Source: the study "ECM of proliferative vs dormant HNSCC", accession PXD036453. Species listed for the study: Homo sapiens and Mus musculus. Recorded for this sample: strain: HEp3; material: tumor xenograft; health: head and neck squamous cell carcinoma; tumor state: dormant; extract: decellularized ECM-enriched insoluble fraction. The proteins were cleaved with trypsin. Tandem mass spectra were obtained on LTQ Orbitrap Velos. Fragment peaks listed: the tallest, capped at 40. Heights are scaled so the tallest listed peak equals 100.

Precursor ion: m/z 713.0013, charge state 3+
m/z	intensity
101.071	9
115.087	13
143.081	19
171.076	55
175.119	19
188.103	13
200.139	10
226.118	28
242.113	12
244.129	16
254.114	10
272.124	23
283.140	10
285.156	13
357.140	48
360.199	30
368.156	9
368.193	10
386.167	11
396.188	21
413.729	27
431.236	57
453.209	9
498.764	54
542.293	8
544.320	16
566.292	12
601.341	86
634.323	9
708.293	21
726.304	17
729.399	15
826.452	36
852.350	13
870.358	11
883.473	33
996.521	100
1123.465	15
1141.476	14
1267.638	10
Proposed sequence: GSP[Oxidation]GADGPAGSP[Oxidation]GTP[Oxidation]GPQGIAGQR (more likely than not)
Explained peaks: 175.119 (y1) | 360.199 (y3) | 431.236 (y4) | 544.320 (y5) | 601.341 (y6) | 729.399 (y7) | 826.452 (y8) | 413.729 (y8(2+)) | 883.473 (y9) | 996.521 (y10) | 498.764 (y10(2+)) | 1267.638 (y13) | 634.323 (y13(2+)) | 386.167 (b5) | 726.304 (b9) | 870.358 (b11) | 1141.476 (b14) | 368.156 (b5-18) | 708.293 (b9-18) | 852.350 (b11-18) | 1123.465 (b14-18) | 143.081 (P[Oxidation]G-28 internal) | 171.076 (P[Oxidation]G internal) | 226.118 (PQ internal) | 242.113 (P[Oxidation]GA internal) | 254.114 (P[Oxidation]GT-18 internal) | 272.124 (P[Oxidation]GT internal) | 283.140 (GPQ internal) | 357.140 (P[Oxidation]GAD internal) | 396.188 (P[Oxidation]GPQ internal) | 453.209 (P[Oxidation]GPQG internal) | 566.292 (P[Oxidation]GPQGI internal) | 101.071 (Imm-Q)